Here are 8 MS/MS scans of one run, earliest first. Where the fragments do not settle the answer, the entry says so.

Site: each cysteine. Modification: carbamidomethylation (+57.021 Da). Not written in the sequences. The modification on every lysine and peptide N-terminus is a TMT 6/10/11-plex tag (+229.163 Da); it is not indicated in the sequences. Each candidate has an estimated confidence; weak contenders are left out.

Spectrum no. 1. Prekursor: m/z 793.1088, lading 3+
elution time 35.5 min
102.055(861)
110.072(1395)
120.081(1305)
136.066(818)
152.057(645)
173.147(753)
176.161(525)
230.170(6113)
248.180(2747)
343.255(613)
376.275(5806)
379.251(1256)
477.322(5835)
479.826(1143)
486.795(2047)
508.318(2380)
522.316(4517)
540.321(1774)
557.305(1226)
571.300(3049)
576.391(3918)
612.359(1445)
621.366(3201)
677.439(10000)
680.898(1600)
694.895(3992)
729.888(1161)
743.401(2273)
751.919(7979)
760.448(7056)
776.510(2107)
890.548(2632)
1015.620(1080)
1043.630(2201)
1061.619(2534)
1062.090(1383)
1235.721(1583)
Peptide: TKS(ph)TGGAPTFNVTVTK at M+1 - 0.55 / T(ph)KSTGGAPTFNVTVTK at M+1 - 0.40
Same sequence; the site is what is uncertain.
Annotated peaks for the first candidate: 120.08 -> imm(F), 230.17 -> whole tag, 376.28 -> y1, 379.25 -> b3-H3PO4²⁺, 477.32 -> y2, 486.80 -> b6-H3PO4²⁺, 522.32 -> b7-H3PO4²⁺, 571.30 -> b7²⁺, 576.39 -> y3, 621.37 -> b9-H3PO4²⁺, 677.44 -> y4, 694.90 -> b10-H3PO4²⁺, 751.92 -> b11-H3PO4²⁺, 776.51 -> y5, 890.55 -> y6, 1043.63 -> b7-H3PO4, 1235.72 -> y9

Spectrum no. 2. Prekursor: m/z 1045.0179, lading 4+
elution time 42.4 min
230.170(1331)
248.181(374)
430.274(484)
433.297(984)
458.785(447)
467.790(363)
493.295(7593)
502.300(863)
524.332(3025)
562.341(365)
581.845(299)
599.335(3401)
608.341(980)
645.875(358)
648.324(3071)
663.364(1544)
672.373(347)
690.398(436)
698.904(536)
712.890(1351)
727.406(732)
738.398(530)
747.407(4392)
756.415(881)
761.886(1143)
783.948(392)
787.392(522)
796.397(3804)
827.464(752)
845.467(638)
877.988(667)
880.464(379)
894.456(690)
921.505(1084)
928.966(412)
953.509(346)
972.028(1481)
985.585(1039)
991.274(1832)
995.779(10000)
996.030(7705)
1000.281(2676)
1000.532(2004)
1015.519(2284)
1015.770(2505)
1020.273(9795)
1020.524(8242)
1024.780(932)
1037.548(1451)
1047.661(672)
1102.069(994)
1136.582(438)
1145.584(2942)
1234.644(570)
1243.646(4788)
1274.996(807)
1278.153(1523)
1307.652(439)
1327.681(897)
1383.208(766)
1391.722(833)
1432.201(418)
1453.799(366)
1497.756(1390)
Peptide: SGKQGS(ph)PDQVS(ph)PVSEMTSTSLYQDKQEGK at M+2 - 0.98
Annotated peaks: 230.17 -> whole tag, 430.27 -> b4²⁺, 433.30 -> y2, 458.79 -> b5²⁺, 493.30 -> b6-H3PO4²⁺, 524.33 -> y5²⁺, 562.34 -> y3, 581.85 -> y6²⁺, 599.34 -> b8-H3PO4²⁺, 645.88 -> y7²⁺, 648.32 -> b8²⁺, 663.36 -> b9-H3PO4²⁺, 690.40 -> y4, 727.41 -> y8²⁺, 761.89 -> b10²⁺, 783.95 -> y9²⁺, 796.40 -> b11-H3PO4²⁺, 827.46 -> y10²⁺, 877.99 -> y11²⁺, 894.46 -> b13-H3PO4²⁺, 921.51 -> y12²⁺, 972.03 -> y13²⁺, 985.59 -> b6-H3PO4, 1037.55 -> y14²⁺, 1047.66 -> y5, 1102.07 -> y15²⁺, 1136.58 -> y16-H2O²⁺, 1145.58 -> y16²⁺, 1234.64 -> y18-H2O²⁺, 1243.65 -> y18²⁺, 1278.15 -> y19-H3PO4²⁺, 1327.68 -> y20-H3PO4²⁺, 1391.72 -> y21-H3PO4²⁺, 1432.20 -> y21-NH3²⁺, 1453.80 -> y8, 1497.76 -> y23-H3PO4²⁺

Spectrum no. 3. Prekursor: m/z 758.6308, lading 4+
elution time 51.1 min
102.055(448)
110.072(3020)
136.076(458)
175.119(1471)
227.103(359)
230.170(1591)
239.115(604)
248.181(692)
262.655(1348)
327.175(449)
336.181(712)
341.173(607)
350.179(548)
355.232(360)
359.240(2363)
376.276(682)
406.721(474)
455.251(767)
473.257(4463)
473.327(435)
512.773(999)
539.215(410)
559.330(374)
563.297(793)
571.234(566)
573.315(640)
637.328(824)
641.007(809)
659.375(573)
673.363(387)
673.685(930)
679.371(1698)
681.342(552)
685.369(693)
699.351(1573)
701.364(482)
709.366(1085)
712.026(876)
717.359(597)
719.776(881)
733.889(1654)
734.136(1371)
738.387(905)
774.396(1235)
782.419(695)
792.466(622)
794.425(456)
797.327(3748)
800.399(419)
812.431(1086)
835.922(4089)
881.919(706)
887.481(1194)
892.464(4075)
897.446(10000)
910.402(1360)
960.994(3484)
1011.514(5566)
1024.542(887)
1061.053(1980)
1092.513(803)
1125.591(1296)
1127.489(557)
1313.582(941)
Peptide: SSS(ph)PELVTHLKWDDPYYDIAR at M+1 - 0.60 / SS(ph)SPELVTHLKWDDPYYDIAR at M+1 - 0.25 / S(ph)SSPELVTHLKWDDPYYDIAR at M+1 - 0.10
Same sequence; the site is what is uncertain.
Annotated peaks for the first candidate: 102.06 -> imm(E), 110.07 -> imm(H), 136.08 -> imm(Y), 175.12 -> y1, 227.10 -> int(PE), 230.17 -> whole tag, 239.12 -> int(TH), 359.24 -> y3, 473.26 -> b3-H3PO4, 539.22 -> int(DPYY), 571.23 -> b3, 573.32 -> b11³⁺, 637.33 -> y5, 659.38 -> int(KWD), 673.69 -> b13³⁺, 699.35 -> b5-H3PO4, 712.03 -> b14³⁺, 733.89 -> parent-H3PO4⁴⁺, 734.14 -> parent-H3PO4⁴⁺ isotope, 774.40 -> int(KWDD), 797.33 -> b5, 800.40 -> y6, 812.43 -> b6-H3PO4, 835.92 -> y11²⁺, 892.46 -> y12²⁺, 897.45 -> y7, 960.99 -> y13²⁺, 1011.51 -> y14²⁺, 1061.05 -> y15²⁺, 1092.51 -> b8-H2O, 1313.58 -> y10

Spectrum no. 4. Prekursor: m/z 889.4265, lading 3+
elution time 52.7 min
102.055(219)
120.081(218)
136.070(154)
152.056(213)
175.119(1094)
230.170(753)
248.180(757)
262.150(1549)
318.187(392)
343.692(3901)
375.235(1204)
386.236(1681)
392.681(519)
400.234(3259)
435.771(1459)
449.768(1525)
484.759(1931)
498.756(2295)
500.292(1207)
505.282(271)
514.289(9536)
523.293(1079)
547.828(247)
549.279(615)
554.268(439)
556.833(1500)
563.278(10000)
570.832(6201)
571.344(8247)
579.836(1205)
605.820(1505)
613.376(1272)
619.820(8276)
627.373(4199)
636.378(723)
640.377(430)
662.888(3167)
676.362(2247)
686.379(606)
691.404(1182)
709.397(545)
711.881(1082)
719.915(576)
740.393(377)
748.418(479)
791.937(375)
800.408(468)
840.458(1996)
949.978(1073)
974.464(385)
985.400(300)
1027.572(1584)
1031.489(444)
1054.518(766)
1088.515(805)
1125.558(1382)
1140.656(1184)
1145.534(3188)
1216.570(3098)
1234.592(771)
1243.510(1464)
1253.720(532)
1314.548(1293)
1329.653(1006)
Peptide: S(ph)RSGSIVELIAGGGSSCS(ph)PVLSR at M+1 - 0.50 / SRSGS(ph)IVELIAGGGSSCS(ph)PVLSR at M+1 - 0.40
Same sequence; the site is what is uncertain.
Annotated peaks for the first candidate: 102.06 -> imm(E), 175.12 -> y1, 230.17 -> whole tag, 262.15 -> y2, 343.69 -> b5-H3PO4²⁺, 375.24 -> y3, 392.68 -> b5²⁺, 400.23 -> b6-H3PO4²⁺, 449.77 -> b7-H3PO4²⁺, 498.76 -> b7²⁺, 514.29 -> b8-H3PO4²⁺, 554.27 -> b8-H2O²⁺, 563.28 -> b8²⁺, 570.83 -> b9-H3PO4²⁺, 619.82 -> b9²⁺, 627.37 -> b10-H3PO4²⁺, 640.38 -> y6-H3PO4, 662.89 -> b11-H3PO4²⁺, 676.36 -> b10²⁺, 686.38 -> b5-H3PO4, 691.40 -> b12-H3PO4²⁺, 711.88 -> b11²⁺, 719.92 -> b13-H3PO4²⁺, 740.39 -> b12²⁺, 748.42 -> b14-H3PO4²⁺, 791.94 -> b15-H3PO4²⁺, 800.41 -> y7-H3PO4, 974.46 -> y9-H3PO4, 1027.57 -> b8-H3PO4, 1031.49 -> y10-H3PO4, 1088.52 -> y11-H3PO4, 1125.56 -> b8, 1140.66 -> b9-H3PO4, 1145.53 -> y12-H3PO4, 1216.57 -> y13-H3PO4, 1243.51 -> y12, 1314.55 -> y13, 1329.65 -> y14-H3PO4

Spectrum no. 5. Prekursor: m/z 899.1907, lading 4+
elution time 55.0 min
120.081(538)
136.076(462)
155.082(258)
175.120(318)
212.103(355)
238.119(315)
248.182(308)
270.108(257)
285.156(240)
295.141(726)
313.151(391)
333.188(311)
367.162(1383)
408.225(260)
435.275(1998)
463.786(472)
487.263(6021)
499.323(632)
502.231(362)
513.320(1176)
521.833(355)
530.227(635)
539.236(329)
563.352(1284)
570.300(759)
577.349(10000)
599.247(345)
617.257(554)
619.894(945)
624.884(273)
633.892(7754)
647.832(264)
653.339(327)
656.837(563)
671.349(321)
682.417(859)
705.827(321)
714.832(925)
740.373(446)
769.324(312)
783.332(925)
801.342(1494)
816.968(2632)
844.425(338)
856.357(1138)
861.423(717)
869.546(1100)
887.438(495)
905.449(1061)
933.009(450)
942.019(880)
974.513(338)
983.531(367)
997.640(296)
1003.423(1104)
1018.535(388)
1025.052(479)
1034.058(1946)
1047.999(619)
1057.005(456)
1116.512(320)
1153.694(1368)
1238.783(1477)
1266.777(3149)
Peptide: RVVLGDGVQLPPGDYSTT(ph)PGGTLFSTT(ph)PGGTR at M+1 - 0.40 / RVVLGDGVQLPPGDYS(ph)TTPGGTLFSTT(ph)PGGTR at M+1 - 0.30 / RVVLGDGVQLPPGDYST(ph)TPGGTLFSTT(ph)PGGTR at M+1 - 0.20
Same sequence; the site is what is uncertain.
Annotated peaks for the first candidate: 120.08 -> imm(F), 136.08 -> imm(Y), 155.08 -> int(PG), 175.12 -> y1, 212.10 -> int(PGG), 270.11 -> int(PGD), 285.16 -> int(GVQ), 313.15 -> int(PGGT), 333.19 -> y3, 367.16 -> int(PPGD), 435.28 -> b6²⁺, 463.79 -> b7²⁺, 487.26 -> y5, 513.32 -> b8²⁺, 530.23 -> int(PPGDY), 570.30 -> y6-H3PO4, 577.35 -> b9²⁺, 617.26 -> int(PPGDYS), 624.88 -> b10-H2O²⁺, 633.89 -> b10²⁺, 671.35 -> y7-H3PO4, 682.42 -> b11²⁺, 705.83 -> y14-H2O²⁺, 714.83 -> y14²⁺, 769.32 -> y7, 816.97 -> b14²⁺, 856.36 -> y8, 869.55 -> b6, 905.45 -> y9-H3PO4, 933.01 -> b16-H2O²⁺, 942.02 -> b16²⁺, 983.53 -> b17-H2O²⁺, 1003.42 -> y9, 1018.54 -> y10-H3PO4, 1034.06 -> b18-H3PO4²⁺, 1116.51 -> y10, 1153.69 -> b9, 1238.78 -> a10, 1266.78 -> b10

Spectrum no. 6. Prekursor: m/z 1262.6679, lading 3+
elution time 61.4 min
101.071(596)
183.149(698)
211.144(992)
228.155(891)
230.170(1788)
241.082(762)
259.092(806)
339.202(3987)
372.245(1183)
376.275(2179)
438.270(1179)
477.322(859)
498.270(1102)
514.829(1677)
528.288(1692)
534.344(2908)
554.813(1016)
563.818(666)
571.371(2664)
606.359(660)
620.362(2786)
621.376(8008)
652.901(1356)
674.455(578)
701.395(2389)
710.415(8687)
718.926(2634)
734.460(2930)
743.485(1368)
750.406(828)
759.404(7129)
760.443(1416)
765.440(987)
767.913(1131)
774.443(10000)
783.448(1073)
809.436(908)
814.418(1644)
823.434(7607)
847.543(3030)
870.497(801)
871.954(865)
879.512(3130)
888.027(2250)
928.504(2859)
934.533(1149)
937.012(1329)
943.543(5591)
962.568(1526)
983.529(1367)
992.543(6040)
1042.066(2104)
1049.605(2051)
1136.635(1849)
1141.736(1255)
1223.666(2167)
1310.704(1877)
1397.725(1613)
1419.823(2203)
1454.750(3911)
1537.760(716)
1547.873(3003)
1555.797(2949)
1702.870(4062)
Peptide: S(ph)KSATLLYDQPLQVFTGSSSSSDLISGTK at M+1 - 0.85 / SKS(ph)ATLLYDQPLQVFTGSSSSSDLISGTK at M+1 - 0.10
Same sequence; the site is what is uncertain.
Annotated peaks for the first candidate: 101.07 -> imm(Q), 183.15 -> int(PL-CO), 211.14 -> int(PL), 230.17 -> whole tag, 339.20 -> int(QPL), 372.25 -> b3-H3PO4²⁺, 376.28 -> y1, 438.27 -> int(PLQV), 477.32 -> y2, 498.27 -> b5-H2O²⁺, 514.83 -> b6-H3PO4²⁺, 534.34 -> y3, 554.81 -> b6-H2O²⁺, 563.82 -> b6²⁺, 571.37 -> b7-H3PO4²⁺, 620.36 -> b7²⁺, 621.38 -> y4, 652.90 -> b8-H3PO4²⁺, 710.42 -> b9-H3PO4²⁺, 734.46 -> y5, 743.49 -> b3-H3PO4, 750.41 -> b9-H2O²⁺, 759.40 -> b9²⁺, 774.44 -> b10-H3PO4²⁺, 814.42 -> b10-H2O²⁺, 823.43 -> b10²⁺, 847.54 -> y6, 871.95 -> b11²⁺, 879.51 -> b12-H3PO4²⁺, 928.50 -> b12²⁺, 943.54 -> b13-H3PO4²⁺, 962.57 -> y7, 983.53 -> b13-H2O²⁺, 1042.07 -> b14²⁺, 1049.61 -> y8, 1136.64 -> y9, 1141.74 -> b7-H3PO4, 1223.67 -> y10, 1310.70 -> y11, 1397.73 -> y12, 1419.82 -> b9-H3PO4, 1454.75 -> y13, 1547.87 -> b10-H3PO4, 1555.80 -> y14, 1702.87 -> y15

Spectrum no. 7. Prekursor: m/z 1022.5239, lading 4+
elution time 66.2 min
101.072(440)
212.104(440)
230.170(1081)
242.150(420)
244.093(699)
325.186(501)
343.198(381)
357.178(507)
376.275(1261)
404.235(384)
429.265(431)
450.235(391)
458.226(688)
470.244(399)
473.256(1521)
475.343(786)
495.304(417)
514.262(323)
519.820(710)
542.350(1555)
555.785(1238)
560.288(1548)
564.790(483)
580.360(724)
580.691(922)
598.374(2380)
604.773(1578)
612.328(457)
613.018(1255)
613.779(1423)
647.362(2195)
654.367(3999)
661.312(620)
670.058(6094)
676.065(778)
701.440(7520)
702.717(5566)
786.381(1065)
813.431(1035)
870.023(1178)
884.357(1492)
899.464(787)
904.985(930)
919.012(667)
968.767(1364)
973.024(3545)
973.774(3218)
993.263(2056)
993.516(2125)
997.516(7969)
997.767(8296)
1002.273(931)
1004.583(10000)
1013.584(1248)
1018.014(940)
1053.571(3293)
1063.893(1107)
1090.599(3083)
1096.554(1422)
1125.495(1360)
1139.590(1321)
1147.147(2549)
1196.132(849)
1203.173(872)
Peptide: SSSS(ph)PELQTLQDILGDPGDKADVGRLS(ph)PEVK at M+1 - 0.55 / SSS(ph)SPELQTLQDILGDPGDKADVGRLS(ph)PEVK at M+1 - 0.30 / none of these - 0.15
Same sequence; the site is what is uncertain.
Annotated peaks for the first candidate: 101.07 -> imm(Q), 230.17 -> whole tag, 242.15 -> int(LQ), 244.09 -> int(QD), 325.19 -> int(LQT-H2O), 343.20 -> int(LQT), 357.18 -> int(LQD), 376.28 -> y1, 404.24 -> b2, 458.23 -> int(TLQD), 470.24 -> y10³⁺, 473.26 -> b3-H2O, 475.34 -> y2, 560.29 -> b4-H3PO4, 598.37 -> y9-H3PO4²⁺, 613.02 -> y12³⁺, 647.36 -> y9²⁺, 701.44 -> y4, 702.72 -> y15³⁺, 786.38 -> b6-H3PO4, 813.43 -> int(PGDKAD), 870.02 -> y12-H3PO4²⁺, 884.36 -> b6, 899.46 -> b7-H3PO4, 919.01 -> y12²⁺, 997.77 -> parent-H3PO4⁴⁺, 1004.58 -> y15-H3PO4²⁺, 1018.01 -> parent-NH3⁴⁺, 1053.57 -> y15²⁺, 1090.60 -> y17-H3PO4²⁺, 1125.50 -> b8, 1139.59 -> y17²⁺, 1147.15 -> y18-H3PO4²⁺, 1196.13 -> y18²⁺

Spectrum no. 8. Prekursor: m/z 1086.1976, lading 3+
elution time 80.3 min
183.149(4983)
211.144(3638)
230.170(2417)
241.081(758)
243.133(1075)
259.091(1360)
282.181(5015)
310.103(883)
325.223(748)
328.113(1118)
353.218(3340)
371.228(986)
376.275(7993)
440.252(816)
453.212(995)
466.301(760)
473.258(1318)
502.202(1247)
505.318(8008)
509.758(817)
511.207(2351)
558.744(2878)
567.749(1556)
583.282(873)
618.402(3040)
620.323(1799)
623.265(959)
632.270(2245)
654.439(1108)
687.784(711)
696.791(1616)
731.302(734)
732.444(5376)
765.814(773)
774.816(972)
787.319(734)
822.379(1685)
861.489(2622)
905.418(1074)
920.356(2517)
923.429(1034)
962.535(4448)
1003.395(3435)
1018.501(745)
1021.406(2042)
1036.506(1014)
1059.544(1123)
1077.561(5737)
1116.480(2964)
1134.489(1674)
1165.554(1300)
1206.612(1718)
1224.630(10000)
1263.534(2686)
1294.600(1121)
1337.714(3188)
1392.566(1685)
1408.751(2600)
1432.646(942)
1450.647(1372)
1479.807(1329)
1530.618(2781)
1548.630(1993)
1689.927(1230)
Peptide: S(ph)SSFSDTLEESSPIAAIFDTENLEK at M+1 - 0.40 / SSS(ph)FSDTLEESSPIAAIFDTENLEK at M+1 - 0.30 / SS(ph)SFSDTLEESSPIAAIFDTENLEK at M+1 - 0.25
Same sequence; the site is what is uncertain.
Annotated peaks for the first candidate: 183.15 -> int(PI-CO), 211.14 -> int(PI), 230.17 -> whole tag, 241.08 -> int(EE-H2O), 243.13 -> int(LE), 259.09 -> int(EE), 282.18 -> int(PIA), 353.22 -> int(PIAA), 376.28 -> y1, 466.30 -> int(PIAAI), 473.26 -> b3-H3PO4, 505.32 -> y2, 618.40 -> y3, 620.32 -> b4-H3PO4, 732.44 -> y4, 787.32 -> b5-H2O, 822.38 -> b6-H3PO4, 861.49 -> y5, 920.36 -> b6, 923.43 -> b7-H3PO4, 962.54 -> y6, 1003.40 -> b7-H2O, 1021.41 -> b7, 1036.51 -> b8-H3PO4, 1059.54 -> y7-H2O, 1077.56 -> y7, 1116.48 -> b8-H2O, 1134.49 -> b8, 1165.55 -> b9-H3PO4, 1206.61 -> y8-H2O, 1224.63 -> y8, 1263.53 -> b9, 1294.60 -> b10-H3PO4, 1337.71 -> y9, 1392.57 -> b10, 1408.75 -> y10, 1548.63 -> b12-H2O, 1689.93 -> y13

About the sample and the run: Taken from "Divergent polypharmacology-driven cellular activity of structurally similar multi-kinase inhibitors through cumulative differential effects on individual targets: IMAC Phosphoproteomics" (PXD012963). The biological material was derived from Homo sapiens. For digestion, trypsin was used. The data come from Q Exactive.